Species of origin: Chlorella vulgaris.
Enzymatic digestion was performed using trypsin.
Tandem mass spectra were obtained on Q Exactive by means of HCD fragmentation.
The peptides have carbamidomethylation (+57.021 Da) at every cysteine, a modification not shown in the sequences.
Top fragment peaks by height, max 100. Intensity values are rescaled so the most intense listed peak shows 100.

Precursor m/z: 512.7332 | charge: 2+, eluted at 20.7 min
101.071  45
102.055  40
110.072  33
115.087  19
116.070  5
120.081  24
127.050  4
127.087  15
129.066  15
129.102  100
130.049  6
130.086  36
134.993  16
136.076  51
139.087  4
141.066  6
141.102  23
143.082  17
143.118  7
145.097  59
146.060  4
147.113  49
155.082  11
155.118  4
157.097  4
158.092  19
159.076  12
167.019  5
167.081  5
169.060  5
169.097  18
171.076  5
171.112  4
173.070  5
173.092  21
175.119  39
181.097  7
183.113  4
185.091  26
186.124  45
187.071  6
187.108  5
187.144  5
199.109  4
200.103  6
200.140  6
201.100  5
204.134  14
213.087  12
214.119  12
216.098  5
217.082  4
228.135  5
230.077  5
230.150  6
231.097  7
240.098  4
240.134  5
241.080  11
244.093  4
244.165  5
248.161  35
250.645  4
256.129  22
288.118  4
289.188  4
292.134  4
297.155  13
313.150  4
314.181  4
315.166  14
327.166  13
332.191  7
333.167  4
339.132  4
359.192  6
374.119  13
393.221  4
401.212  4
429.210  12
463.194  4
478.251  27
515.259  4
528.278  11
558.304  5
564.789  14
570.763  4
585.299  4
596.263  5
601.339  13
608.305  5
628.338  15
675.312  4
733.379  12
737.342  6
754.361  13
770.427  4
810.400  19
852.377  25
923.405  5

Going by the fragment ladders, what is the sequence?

At charge 2+, a precursor m/z of 512.7332 gives a neutral mass of 1023.452 Da.

y ladder as read from the C-terminus, with water plus a proton (19.018) as the base:
y1 147.113: +128.095 = K
y2 204.134: +57.021 = G
y3 332.191: +128.057 = Q
y5 608.305: +276.114 = perhaps E + F (order unknown)
y6 737.342: +129.037 = E
y7 852.377: +115.035 = D
y8 923.405: +71.028 = A
From: last y ion; to: whole peptide (MH+); difference: 101.05 = T

Reading the b ions from the N-terminus, with a proton (1.007) as the start:
b2 173.092: +172.085 = perhaps A + T (order unknown)
b3 288.118: +115.026 = D

These steps get as far as TADE<276.114>QGK, leaving the gaps open.

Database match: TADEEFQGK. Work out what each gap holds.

Gap 276.114 -> EF (276.111)
Total: 1023.451 Da calculated, 1023.452 Da from the precursor.

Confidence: 99%
Peak labels: 101.071 (immonium Q), 102.055 (immonium E), 120.081 (immonium F), 129.102 (y1-H2O), 130.086 (y1-NH3), 145.097 (a2), 147.113 (y1), 155.082 (b2-H2O), 173.092 (b2), 186.124 (y2-H2O), 187.108 (y2-NH3), 204.134 (y2), 240.134 (y4(2+)), 288.118 (b3), 314.181 (y3-H2O), 315.166 (y3-NH3), 332.191 (y3), 374.119 (DEE internal), 608.305 (y5), 737.342 (y6), 852.377 (y7), 923.405 (y8)